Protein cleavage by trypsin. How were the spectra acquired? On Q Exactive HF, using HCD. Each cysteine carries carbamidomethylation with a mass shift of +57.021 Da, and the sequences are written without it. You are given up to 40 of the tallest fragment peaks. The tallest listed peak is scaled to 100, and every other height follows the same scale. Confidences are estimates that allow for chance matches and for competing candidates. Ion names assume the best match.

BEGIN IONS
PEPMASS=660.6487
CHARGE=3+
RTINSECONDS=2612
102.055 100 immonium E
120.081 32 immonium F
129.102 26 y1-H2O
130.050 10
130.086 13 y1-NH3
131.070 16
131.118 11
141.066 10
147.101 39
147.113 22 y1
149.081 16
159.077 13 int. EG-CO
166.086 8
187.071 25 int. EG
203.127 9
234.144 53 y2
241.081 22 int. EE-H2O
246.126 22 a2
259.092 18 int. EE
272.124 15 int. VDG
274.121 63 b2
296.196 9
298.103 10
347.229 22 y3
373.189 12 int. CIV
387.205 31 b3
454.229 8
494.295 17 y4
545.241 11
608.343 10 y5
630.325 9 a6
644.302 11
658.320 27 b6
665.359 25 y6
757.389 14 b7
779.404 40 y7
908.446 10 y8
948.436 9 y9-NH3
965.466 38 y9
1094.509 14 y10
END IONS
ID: ICIVDGVEEGENGNFLSK - 0.99
PTMs: only the fixed ones
Theoretical neutral mass: 1978.9306 Da
Matched intensity: 81%
Order not shown by the fragments: I1-C2, V4-G6